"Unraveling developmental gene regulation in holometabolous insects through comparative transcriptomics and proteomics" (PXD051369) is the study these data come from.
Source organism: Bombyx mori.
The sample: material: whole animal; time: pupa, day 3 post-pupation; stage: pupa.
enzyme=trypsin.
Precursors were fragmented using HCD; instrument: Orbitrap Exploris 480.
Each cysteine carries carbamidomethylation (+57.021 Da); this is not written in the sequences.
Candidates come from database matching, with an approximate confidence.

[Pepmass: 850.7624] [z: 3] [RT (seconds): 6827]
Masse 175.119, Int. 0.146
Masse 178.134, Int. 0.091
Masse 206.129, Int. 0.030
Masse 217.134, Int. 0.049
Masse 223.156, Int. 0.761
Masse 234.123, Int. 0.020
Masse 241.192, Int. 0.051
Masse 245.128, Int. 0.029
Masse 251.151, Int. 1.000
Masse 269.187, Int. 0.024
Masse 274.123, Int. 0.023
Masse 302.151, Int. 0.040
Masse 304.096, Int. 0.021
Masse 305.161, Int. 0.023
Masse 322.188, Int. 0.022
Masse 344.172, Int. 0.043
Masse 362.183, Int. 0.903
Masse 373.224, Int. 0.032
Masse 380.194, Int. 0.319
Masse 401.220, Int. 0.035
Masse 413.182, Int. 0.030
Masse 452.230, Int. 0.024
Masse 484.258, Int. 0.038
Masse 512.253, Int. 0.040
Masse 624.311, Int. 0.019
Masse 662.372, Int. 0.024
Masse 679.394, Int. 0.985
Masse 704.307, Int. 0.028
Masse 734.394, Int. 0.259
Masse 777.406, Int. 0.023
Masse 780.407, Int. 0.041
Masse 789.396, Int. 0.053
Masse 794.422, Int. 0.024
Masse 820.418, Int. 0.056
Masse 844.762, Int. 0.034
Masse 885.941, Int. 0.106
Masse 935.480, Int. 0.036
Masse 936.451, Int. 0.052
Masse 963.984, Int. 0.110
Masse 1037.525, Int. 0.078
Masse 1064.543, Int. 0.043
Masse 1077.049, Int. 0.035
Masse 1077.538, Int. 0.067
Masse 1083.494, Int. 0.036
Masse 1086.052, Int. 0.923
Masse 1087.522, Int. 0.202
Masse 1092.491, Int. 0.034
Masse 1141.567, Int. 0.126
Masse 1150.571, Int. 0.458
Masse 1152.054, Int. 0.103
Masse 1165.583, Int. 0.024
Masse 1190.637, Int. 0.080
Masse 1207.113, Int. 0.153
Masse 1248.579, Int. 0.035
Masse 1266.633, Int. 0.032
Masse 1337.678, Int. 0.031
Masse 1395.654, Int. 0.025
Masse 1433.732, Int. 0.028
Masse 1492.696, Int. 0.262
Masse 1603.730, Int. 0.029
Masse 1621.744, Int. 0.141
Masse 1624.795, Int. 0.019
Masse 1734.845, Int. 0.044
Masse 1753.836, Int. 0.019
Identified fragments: 175.119 [y1 +R], 322.188 [y2 +F], 679.394 [y5 +PLF], 794.422 [y6 +D], 734.394 [y12²⁺], 820.418 [y14²⁺ +GD], 885.941 [y15²⁺ +M], 935.480 [y16²⁺ +V], 963.984 [y17²⁺ +G], 1037.525 [y18²⁺ +F], 1086.052 [y19²⁺ +P], 1150.571 [y20²⁺ +E], 1207.113 [y21²⁺ +L], 251.151 [b2 +HL], 380.194 [b3 +E], 624.311 [b5 +PF], 780.407 [b7 +GV], 1083.494 [b10 +MGD], 936.451 [b17²⁺], 305.161 [y2-NH3], 452.230 [y3-NH3], 662.372 [y5-NH3], 1064.543 [y8-NH3], 1165.583 [y9-NH3], 1266.633 [y10-NH3], 1337.678 [y11-NH3], 1753.836 [y15-NH3], 1077.049 [y19-H2O²⁺], 1077.538 [y19-NH3²⁺], 1141.567 [y20-H2O²⁺], 362.183 [b3-H2O], 223.156 [a2], 844.762 [precursor-H2O³⁺], 217.134 [internal PF-CO], 245.128 [internal PF], 302.151 [internal PFG], 304.096 [internal MGD], 401.220 [internal PFGV]
Hits:
  HLEPFGVMGDLATTMRDPLFFR (99%)
PTMs: none | Elemental formula: C116H176N30O31S2 | Calculated monoisotopic mass: 2549.2559 Da | Precursor mass error: +3.7 ppm | Backbone bonds with an ion: 13 of 21 | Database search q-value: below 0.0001 | Source protein: tyrosinase (A0A8R2R5Q3) | Residues: 383-404 | Species: Bombyx mori | Order not shown by the fragments: G9-D10, L11-R16, P18-F20